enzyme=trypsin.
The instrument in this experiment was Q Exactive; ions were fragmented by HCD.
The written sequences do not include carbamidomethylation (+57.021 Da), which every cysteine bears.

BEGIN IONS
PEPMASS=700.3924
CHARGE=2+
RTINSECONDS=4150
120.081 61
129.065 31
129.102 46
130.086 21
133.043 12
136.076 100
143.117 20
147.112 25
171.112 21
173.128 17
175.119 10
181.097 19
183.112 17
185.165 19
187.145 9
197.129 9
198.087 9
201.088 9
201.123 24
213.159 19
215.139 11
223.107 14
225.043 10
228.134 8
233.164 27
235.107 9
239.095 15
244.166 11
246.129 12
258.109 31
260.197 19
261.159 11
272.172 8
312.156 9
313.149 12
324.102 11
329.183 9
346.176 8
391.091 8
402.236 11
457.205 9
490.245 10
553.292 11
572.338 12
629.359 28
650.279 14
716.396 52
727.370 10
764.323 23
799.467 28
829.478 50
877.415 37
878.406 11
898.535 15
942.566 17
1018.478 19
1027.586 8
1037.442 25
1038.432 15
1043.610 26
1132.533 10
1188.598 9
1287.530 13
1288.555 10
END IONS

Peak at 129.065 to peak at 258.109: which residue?
A gap of 129.044 fits glutamate (E), residue mass 129.043.

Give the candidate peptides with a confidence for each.
GAEVTLISGPTNIK
Est. probability: 0.99

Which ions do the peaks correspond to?
* 716.396 = y7
* 829.478 = y8
* 129.102 = y1-H2O
* 258.109 = b3
* 129.065 = b2
* 629.359 = y6
* 1043.610 = y10
* 147.112 = y1
* 130.086 = y1-NH3
* 260.197 = y2
* 942.566 = y9
* 572.338 = y5
* 313.149 = internal PTN
* 553.292 = b6-H2O
* 329.183 = internal TNI
Probable second peptide in the scan: ISYCLNCDDLK (2+), giving b2 201.123, y5 650.279, y6 764.323, y7 877.415, y8 1037.442, y10 1287.530